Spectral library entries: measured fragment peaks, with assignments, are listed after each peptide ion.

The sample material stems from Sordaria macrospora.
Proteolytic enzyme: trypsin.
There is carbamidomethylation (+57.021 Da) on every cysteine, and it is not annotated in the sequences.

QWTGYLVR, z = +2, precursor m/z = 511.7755
<peaks>
72.081=3 imm(V)
74.060=13 imm(T)
83.061=3
84.045=6 imm(Q-NH3)
86.097=3 imm(L/I)
101.071=5 a1
112.087=1 imm(R-NH3)
126.452=2
126.474=1
130.065=46
136.075=9 imm(Y)
142.097=1
153.065=2
158.093=1 y1-NH3
159.076=4 internal TG
170.060=1
175.119=29 y1
185.165=1
187.087=3
197.372=2
221.091=1 internal GY
242.129=2
252.114=1
257.160=6 y2-NH3
263.155=5
269.140=40
270.124=36
274.187=13 y2
280.107=7
282.110=1
287.150=19 a2
297.134=21 b2-H2O
298.119=13 b2-NH3
311.145=4
315.145=4 b2
317.174=6
322.140=6 internal TGY
334.175=1 internal GYL
353.161=2
370.245=3 y3-NH3
381.155=7
387.271=30 y3
398.183=4 b3-H2O
399.165=3 b3-NH3
429.233=2
435.226=3 internal TGYL
438.177=9
456.184=5 b4-NH3
493.761=4
502.768=30 parent-H2O 2+
550.334=21 y4
573.235=1
607.356=68 y5
618.261=5 b5-H2O
619.245=1 b5-NH3
664.373=2
690.389=3 y6-H2O
691.376=2 y6-NH3
708.404=100 y6
709.392=1
731.345=4 b6-H2O
778.520=1
830.422=1 b7-H2O
858.444=11
894.474=7 y7
</peaks>
Chance of being right: 0.99

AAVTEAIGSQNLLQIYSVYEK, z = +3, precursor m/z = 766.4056
<peaks>
183.113=2 internal VT-H2O
191.361=2
197.129=17
199.180=3
200.139=4 internal NL-CO
201.087=4 internal EA
201.123=6 internal VT
203.103=3 internal TE-CO
214.156=3 a3
216.098=5 internal SQ
223.110=2
228.134=2 internal NL
231.097=9 internal TE
240.132=2
242.150=31 b3
243.108=6 internal QN
251.100=2 internal YS
258.144=8 y2-H2O
276.155=10 y2
293.114=4 internal YE
301.815=20
302.134=22 internal TEA
313.118=2
325.187=8 b4-H2O
332.159=5 internal YSV-H2O
341.215=2 internal NLL
343.196=9 b4
346.177=2
350.172=3 internal YSV
355.159=3
356.186=2
369.153=2
373.171=3
387.161=10 internal GSQN
387.215=2
388.186=2
394.691=2 y6 2+
401.203=3 internal AVTE
415.220=3 internal TEAI
426.198=8
439.218=51 y3
444.207=7
452.251=2
454.229=13 b5-H2O
455.227=6
457.208=2
466.194=2
472.242=18 b5
474.234=2
482.236=4
483.221=7
485.241=2
500.246=23
506.258=2 y8-H2O 2+
515.282=2 a6
525.268=18 b6-H2O
538.288=19 y4
539.283=8
543.277=32 b6
556.281=4
557.293=7
568.306=5
571.277=4
572.300=2
574.297=3
578.299=4
585.320=3
596.303=4
597.316=2
613.327=14
625.318=42 y5
638.350=10 b7-H2O
656.364=22 b7
684.374=3
695.384=3 b8-H2O
713.378=4 b8
788.380=100 y6
801.385=2
802.377=2
854.454=3
855.475=2
901.465=69 y7
910.470=3 b10-H2O
914.460=6
1011.515=6 y8-H2O
1012.504=35 y8-NH3
1024.491=4 b11-H2O
1029.523=83 y8
1042.516=17 b11
1043.507=8
1107.561=3
1138.584=3 b12-NH3
1142.607=61 y9
1155.594=22 b12
1255.678=6 y10
1256.681=8 y10 isotope
1369.747=4 y11
1370.705=13
1641.829=3 y14
1642.845=11
</peaks>
Chance of being right: 0.99

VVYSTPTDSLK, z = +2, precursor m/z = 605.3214
<peaks>
84.044=2
84.081=3 imm(K-NH3)
86.097=3 imm(L/I)
102.055=3
110.072=3
120.080=2
129.102=5 y1-H2O
130.086=4 y1-NH3
136.076=37 imm(Y)
147.113=9 y1
155.081=3
159.091=3
171.149=100 a2
173.092=10
175.119=2
199.108=2 internal TP
199.144=52 b2
201.087=8
205.097=2
216.133=1
223.107=5 internal YS-CO
233.092=3 internal YS-H2O
234.145=14
235.144=3 internal VY-CO
246.156=3
251.103=5 internal YS
259.075=2
263.139=2 internal VY
276.100=3
296.125=1 internal PTD-H2O
314.134=6 internal PTD
316.131=1
317.186=2
324.131=2
330.681=3 y6 2+
334.140=7
347.228=10 y3
348.123=2
350.679=2
362.207=4 b3
372.200=16 y7-H2O 2+
381.206=3 y7 2+
383.156=2
401.166=5 internal PTDS
404.159=2
415.193=1
420.224=8
433.209=2
462.255=4 y4
464.718=1
473.234=2
476.228=1
486.254=2
496.239=2
505.236=2
514.250=5 internal PTDSL
532.261=3
559.263=2
563.301=4 y5
573.275=3
577.277=5
587.260=6
597.287=2
642.344=4 y6-H2O
660.357=61 y6
717.353=3
734.369=4
743.390=4 y7-H2O
761.404=24 y7
795.392=3
829.360=1
830.422=4 y8-H2O
845.397=4 b8-H2O
848.436=44 y8
858.413=1
862.422=5
945.456=4
967.470=1
975.476=5
993.480=9 y9-H2O
1009.455=4
1011.501=96 y9
1110.558=5 y10
</peaks>
Chance of being right: 0.90
Also possible: VVYSTPTDLSK (prob. 0.10)

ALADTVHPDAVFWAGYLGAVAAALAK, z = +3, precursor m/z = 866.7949
<peaks>
179.620=2
185.128=5 b2
187.087=3
218.150=3 y2
232.594=3
315.145=4 internal WAG
331.234=3 y3
334.153=3 internal FW
402.273=4 y4
441.251=4
468.833=3
473.310=7 y5
485.644=3
544.347=8 y6
554.327=3
638.291=3
643.411=8 y7
708.369=7 b7
714.449=7 y8
771.474=100 y9
772.426=6
772.523=2
835.398=5
884.543=20 y10
885.561=6
906.423=6
991.463=6
1047.622=9 y11
1090.553=51 b11
1104.628=27 y12
1175.677=15 y13
1237.617=47 b12
1551.741=15 b15
1552.723=20
1613.023=6
</peaks>
Chance of being right: 0.99

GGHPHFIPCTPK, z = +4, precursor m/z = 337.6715
<peaks>
101.107=5 imm(K)
110.071=34 imm(H)
115.050=4 b2
115.087=65
116.016=39
120.081=53 imm(F)
126.441=5
129.102=43 y1-H2O
130.087=23 y1-NH3
133.043=17 imm(C(cam))
136.075=4
139.086=5
145.097=6
147.113=39 y1
153.987=3
157.133=4
167.081=9
171.113=4 internal TP-CO
173.092=4
175.119=4
181.096=5 internal TP-H2O
195.088=4 internal GH
198.516=9
199.109=4 internal TP
201.920=4
209.092=14
226.155=23 y2-H2O
230.095=11
233.166=13
234.099=7 b3-H2O
235.119=24 internal HP
244.165=92 y2
252.109=9 b3
301.187=7
301.838=5
303.149=9
305.313=4
317.147=10 b6 2+
327.202=18 y3-H2O
345.215=15 y3
354.170=4
359.692=22
373.689=8 b7 2+
379.199=22
382.189=9 internal PHF
486.220=40 b5
495.266=6
576.263=6
605.293=11 a6
613.320=8
633.288=75 b6
638.300=10
718.374=19 a7
732.482=6
746.374=100 b7
</peaks>
Chance of being right: 0.99

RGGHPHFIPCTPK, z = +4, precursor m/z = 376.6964
<peaks>
110.068=25
115.087=4
120.081=72 imm(F)
126.448=7
126.468=5
129.102=35 y1-H2O
130.086=12 y1-NH3
147.113=22 y1
167.081=6
171.077=4
175.121=4
179.961=5
190.611=7
198.581=5
198.602=5
207.124=35 internal HP-CO
226.155=8 y2-H2O
230.095=5 internal PC-CO
234.203=3
235.119=18 internal HP
244.165=48 y2
258.091=17 internal PC
268.130=13
271.152=5 b3
301.186=5
301.653=8 y5 2+
301.785=3
301.821=20
307.666=100
315.110=6
321.665=78 b6 2+
327.202=6 y3-H2O
345.213=19 y3
359.140=28 internal PCT
379.199=12
380.214=14 a4
381.199=37
382.187=4 internal PHF
394.849=10
408.212=77 b4
437.742=4
443.903=4
451.738=7 b8 2+
477.265=5
505.246=22 y4
584.285=6 y5-H2O
602.297=98 y5
642.323=11 b6
789.387=49 b7
1130.135=5
</peaks>
Chance of being right: 0.99